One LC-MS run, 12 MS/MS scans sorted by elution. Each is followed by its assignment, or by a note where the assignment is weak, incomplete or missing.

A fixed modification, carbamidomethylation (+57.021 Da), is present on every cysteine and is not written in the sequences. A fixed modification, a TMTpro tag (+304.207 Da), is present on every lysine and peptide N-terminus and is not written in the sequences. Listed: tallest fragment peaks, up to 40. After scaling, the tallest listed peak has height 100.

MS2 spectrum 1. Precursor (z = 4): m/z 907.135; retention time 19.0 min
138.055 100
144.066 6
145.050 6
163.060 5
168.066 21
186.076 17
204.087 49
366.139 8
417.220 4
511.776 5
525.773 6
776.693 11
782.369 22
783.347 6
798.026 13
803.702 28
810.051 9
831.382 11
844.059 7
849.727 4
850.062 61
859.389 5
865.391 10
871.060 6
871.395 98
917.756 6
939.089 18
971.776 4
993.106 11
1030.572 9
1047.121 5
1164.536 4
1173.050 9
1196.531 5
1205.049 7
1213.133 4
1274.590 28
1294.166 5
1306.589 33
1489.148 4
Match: not identified

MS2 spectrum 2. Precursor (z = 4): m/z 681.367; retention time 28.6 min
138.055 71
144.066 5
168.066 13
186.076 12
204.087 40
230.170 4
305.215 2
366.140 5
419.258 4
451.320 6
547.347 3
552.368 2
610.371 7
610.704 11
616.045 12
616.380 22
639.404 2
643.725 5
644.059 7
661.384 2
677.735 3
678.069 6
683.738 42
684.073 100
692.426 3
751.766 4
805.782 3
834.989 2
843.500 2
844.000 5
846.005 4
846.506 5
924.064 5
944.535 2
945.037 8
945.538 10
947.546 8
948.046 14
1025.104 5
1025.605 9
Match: NLEKNSTK carrying about 876 Da of N-glycan of unsettled composition, probability 90%
Labelled peaks:
* 138.055 = ox HexNAc fragment
* 144.066 = ox HexNAc fragment
* 168.066 = ox HexNAc-2H2O
* 186.076 = ox HexNAc-H2O
* 204.087 = ox HexNAc
* 305.215 = whole tag
* 366.140 = ox HexHexNAc
* 419.258 = b1
* 451.320 = y1
* 547.347 = b4^2
* 552.368 = y2
* 616.045 = Y0^3
* 616.380 = Y0^3 M+1
* 639.404 = y3
* 661.384 = b3
* 683.738 = Y1^3
* 684.073 = Y1^3 M+1
* 1025.104 = Y1^2
* 1025.605 = Y1^2 M+1

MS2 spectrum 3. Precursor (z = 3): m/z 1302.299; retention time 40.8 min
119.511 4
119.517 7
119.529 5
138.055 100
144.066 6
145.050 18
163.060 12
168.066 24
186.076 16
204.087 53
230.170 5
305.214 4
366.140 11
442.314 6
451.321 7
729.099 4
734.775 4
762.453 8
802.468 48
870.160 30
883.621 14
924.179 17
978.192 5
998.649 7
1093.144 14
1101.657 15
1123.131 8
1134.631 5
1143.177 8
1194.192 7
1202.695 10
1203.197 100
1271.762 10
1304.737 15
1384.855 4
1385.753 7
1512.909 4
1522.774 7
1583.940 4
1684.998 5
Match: N(HexNAc2Hex8)VTAQICIDKK, probability 90%
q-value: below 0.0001 | Protein match: Collagen alpha-1(VI) chain (COL6A1, P12109) | Order not shown by the fragments: N1-V2, C7-I8
Labelled peaks:
* 138.055 = ox HexNAc fragment
* 144.066 = ox HexNAc fragment
* 168.066 = ox HexNAc-2H2O
* 186.076 = ox HexNAc-H2O
* 204.087 = ox HexNAc
* 305.214 = whole tag
* 366.140 = ox HexHexNAc
* 442.314 = y2^2
* 451.321 = y1
* 734.775 = Y0^3
* 802.468 = Y1^3
* 870.160 = Y2^3
* 883.621 = y2
* 924.179 = Y3^3
* 978.192 = Y4^3
* 998.649 = y3
* 1101.657 = Y0^2
* 1203.197 = Y1^2
* 1271.762 = y5
* 1304.737 = Y2^2
* 1384.855 = y6
* 1385.753 = Y3^2
* 1512.909 = y7
* 1583.940 = y8
* 1684.998 = y9

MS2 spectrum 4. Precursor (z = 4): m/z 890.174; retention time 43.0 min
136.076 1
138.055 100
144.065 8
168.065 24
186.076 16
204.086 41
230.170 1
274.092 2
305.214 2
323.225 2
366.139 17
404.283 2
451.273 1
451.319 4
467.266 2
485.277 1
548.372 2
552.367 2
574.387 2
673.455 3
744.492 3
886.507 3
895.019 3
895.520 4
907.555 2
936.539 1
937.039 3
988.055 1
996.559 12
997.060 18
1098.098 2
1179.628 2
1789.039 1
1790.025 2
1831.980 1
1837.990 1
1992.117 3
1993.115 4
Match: VGLVAYSNETK with an N-glycan of about 1769 Da, composition not settled, probability 90%
Labelled peaks:
* 136.076 = imm. Y
* 138.055 = ox HexNAc fragment
* 144.065 = ox HexNAc fragment
* 168.065 = ox HexNAc-2H2O
* 186.076 = ox HexNAc-H2O
* 204.086 = ox HexNAc
* 305.214 = whole tag
* 366.139 = ox HexHexNAc
* 404.283 = b1
* 451.319 = y1
* 552.367 = y2
* 574.387 = b3
* 673.455 = b4
* 744.492 = b5
* 895.019 = Y0^2
* 895.520 = Y0^2 M+1
* 907.555 = b6
* 996.559 = Y1^2
* 997.060 = Y1^2 M+1
* 1098.098 = Y2^2
* 1789.039 = Y0
* 1992.117 = Y1
* 1993.115 = Y1 M+1

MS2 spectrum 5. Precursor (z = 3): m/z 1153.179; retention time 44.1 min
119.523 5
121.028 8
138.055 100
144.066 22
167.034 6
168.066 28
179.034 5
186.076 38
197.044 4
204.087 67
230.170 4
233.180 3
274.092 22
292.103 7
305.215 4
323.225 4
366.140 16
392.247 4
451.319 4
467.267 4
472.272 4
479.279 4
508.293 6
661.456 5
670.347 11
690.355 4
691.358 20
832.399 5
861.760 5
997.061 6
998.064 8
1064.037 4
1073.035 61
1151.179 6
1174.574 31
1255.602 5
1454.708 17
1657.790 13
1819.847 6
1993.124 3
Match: no reliable match

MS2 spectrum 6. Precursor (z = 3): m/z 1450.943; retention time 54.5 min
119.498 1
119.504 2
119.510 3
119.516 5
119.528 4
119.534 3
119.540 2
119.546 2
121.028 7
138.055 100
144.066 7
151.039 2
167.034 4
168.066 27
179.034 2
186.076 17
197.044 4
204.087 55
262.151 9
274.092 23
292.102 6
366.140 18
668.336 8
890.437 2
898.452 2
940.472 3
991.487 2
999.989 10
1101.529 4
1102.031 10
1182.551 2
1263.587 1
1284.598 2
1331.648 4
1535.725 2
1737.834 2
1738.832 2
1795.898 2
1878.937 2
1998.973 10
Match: FENQTGFPPPDSR plus an N-glycan near 2555 Da; its composition is open, probability 90%
Labelled peaks:
* 138.055 = ox HexNAc fragment
* 144.066 = ox HexNAc fragment
* 168.066 = ox HexNAc-2H2O
* 186.076 = ox HexNAc-H2O
* 204.087 = ox HexNAc
* 262.151 = y2
* 274.092 = ox NeuAc-H2O
* 292.102 = ox NeuAc
* 366.140 = ox HexHexNAc
* 668.336 = y6
* 898.452 = Y0^2
* 999.989 = Y1^2
* 1101.529 = y10
* 1182.551 = Y3^2
* 1263.587 = Y4^2
* 1795.898 = Y0
* 1998.973 = Y1

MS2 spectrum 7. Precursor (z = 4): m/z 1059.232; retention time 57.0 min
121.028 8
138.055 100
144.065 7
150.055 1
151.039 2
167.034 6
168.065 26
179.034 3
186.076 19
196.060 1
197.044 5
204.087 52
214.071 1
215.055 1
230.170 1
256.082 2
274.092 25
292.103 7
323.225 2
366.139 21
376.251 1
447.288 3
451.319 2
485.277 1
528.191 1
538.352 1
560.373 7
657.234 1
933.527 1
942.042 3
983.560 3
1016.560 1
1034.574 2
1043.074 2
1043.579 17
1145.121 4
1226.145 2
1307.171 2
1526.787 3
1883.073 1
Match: AAIPSALDTNSSK with an N-glycan of about 2351 Da, composition not settled, probability 90%
Labelled peaks:
* 138.055 = ox HexNAc fragment
* 144.065 = ox HexNAc fragment
* 168.065 = ox HexNAc-2H2O
* 186.076 = ox HexNAc-H2O
* 204.087 = ox HexNAc
* 366.139 = ox HexHexNAc
* 376.251 = b1
* 447.288 = b2
* 451.319 = y1
* 528.191 = ox Hex2HexNAc
* 538.352 = y2
* 560.373 = b3
* 942.042 = Y0^2
* 1043.579 = Y1^2
* 1145.121 = Y2^2
* 1226.145 = Y3^2
* 1307.171 = Y4^2
* 1883.073 = Y0

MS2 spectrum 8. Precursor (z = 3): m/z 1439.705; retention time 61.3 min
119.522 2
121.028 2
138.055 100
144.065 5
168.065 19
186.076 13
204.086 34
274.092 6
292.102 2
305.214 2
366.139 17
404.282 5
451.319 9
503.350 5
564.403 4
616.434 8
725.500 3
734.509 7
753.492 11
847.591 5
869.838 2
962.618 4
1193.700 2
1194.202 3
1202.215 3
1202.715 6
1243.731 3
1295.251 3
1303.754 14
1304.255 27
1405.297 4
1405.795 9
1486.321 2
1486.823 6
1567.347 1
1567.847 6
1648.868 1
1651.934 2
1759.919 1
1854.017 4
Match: VVLHPN(HexNAc4Hex5NeuAc1)YSQVDIGLIK, probability 90%
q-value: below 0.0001 | Protein match: Haptoglobin (HP, P00738) | Order not shown by the fragments: P5-V10, G13-L14
Labelled peaks:
* 138.055 = ox HexNAc fragment
* 144.065 = ox HexNAc fragment
* 168.065 = ox HexNAc-2H2O
* 186.076 = ox HexNAc-H2O
* 204.086 = ox HexNAc
* 274.092 = ox NeuAc-H2O
* 292.102 = ox NeuAc
* 305.214 = whole tag
* 366.139 = ox HexHexNAc
* 404.282 = b1
* 451.319 = y1
* 503.350 = b2
* 564.403 = y2
* 616.434 = b3
* 725.500 = a4
* 734.509 = y4
* 753.492 = b4
* 847.591 = y5
* 962.618 = y6
* 1202.215 = Y0^2
* 1202.715 = Y0^2 M+1
* 1303.754 = Y1^2
* 1304.255 = Y1^2 M+1
* 1405.297 = Y2^2
* 1405.795 = Y2^2 M+1
* 1486.321 = Y3^2
* 1486.823 = Y3^2 M+1
* 1567.347 = Y4^2

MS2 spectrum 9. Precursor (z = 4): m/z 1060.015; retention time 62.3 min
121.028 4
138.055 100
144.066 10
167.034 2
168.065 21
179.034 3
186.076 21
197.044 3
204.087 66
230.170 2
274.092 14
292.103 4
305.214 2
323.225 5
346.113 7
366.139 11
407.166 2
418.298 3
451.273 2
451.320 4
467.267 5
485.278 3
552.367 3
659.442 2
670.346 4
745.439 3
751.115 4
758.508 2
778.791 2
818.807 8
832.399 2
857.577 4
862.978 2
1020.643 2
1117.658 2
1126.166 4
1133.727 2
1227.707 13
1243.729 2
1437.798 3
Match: none found

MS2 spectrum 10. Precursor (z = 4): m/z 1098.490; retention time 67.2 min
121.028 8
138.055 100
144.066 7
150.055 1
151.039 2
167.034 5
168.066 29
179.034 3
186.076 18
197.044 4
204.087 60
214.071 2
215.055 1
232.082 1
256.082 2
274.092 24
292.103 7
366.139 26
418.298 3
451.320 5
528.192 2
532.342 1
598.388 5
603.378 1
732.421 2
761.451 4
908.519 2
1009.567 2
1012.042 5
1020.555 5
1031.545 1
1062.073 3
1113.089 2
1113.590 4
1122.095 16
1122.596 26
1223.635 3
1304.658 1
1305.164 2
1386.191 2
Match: LNAENNATFYFK with an N-glycan of about 2351 Da, composition not settled, probability 90%
Labelled peaks:
* 138.055 = ox HexNAc fragment
* 144.066 = ox HexNAc fragment
* 168.066 = ox HexNAc-2H2O
* 186.076 = ox HexNAc-H2O
* 204.087 = ox HexNAc
* 366.139 = ox HexHexNAc
* 418.298 = b1
* 451.320 = y1
* 528.192 = ox Hex2HexNAc
* 532.342 = b2
* 598.388 = y2
* 603.378 = b3
* 732.421 = b4
* 761.451 = y3
* 908.519 = y4
* 1009.567 = y5
* 1020.555 = Y0^2
* 1031.545 = b7
* 1122.095 = Y1^2
* 1122.596 = Y1^2 M+1
* 1223.635 = Y2^2
* 1304.658 = Y3^2
* 1305.164 = Y3^2 M+1

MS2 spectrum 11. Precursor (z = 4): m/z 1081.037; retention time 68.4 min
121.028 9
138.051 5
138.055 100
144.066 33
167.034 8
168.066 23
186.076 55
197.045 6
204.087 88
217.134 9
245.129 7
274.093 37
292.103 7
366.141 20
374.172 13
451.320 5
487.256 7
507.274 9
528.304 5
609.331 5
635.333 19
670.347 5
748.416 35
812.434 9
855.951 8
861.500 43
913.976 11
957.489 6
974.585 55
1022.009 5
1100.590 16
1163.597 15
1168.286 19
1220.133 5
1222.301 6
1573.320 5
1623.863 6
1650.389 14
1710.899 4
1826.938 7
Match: unidentified

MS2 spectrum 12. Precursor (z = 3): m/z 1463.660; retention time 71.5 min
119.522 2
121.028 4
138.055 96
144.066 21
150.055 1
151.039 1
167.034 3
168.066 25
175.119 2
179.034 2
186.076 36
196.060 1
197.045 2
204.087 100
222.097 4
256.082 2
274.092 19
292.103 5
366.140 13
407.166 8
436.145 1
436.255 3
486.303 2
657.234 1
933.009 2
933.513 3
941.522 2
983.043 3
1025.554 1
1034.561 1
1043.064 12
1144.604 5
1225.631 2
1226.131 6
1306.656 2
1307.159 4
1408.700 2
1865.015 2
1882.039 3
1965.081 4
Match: MIENGSLSFLPTLR, glycosylated (about 2507 Da of glycan, composition uncertain), probability 90%
Labelled peaks:
* 138.055 = ox HexNAc fragment
* 144.066 = ox HexNAc fragment
* 168.066 = ox HexNAc-2H2O
* 175.119 = y1
* 186.076 = ox HexNAc-H2O
* 204.087 = ox HexNAc
* 274.092 = ox NeuAc-H2O
* 292.103 = ox NeuAc
* 366.140 = ox HexHexNAc
* 436.255 = b1
* 486.303 = y4
* 657.234 = ox HexHexNAcNeuAc
* 941.522 = Y0^2
* 1043.064 = Y1^2
* 1144.604 = Y2^2
* 1225.631 = Y3^2
* 1306.656 = Y4^2
* 1307.159 = Y4^2 M+1
* 1882.039 = Y0

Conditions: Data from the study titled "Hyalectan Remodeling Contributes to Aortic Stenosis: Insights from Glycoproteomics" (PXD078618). Sample organism: Homo sapiens. Sample details: material: aortic valve leaflet; extract: guanidine HCl extract, glycopeptide enriched (HILIC-Z); multiplexed groups: control valve, noncalcified and calcified regions of diseased valve, pooled reference. Proteolysis was carried out with trypsin. Acquired on Orbitrap Ascend with HCD.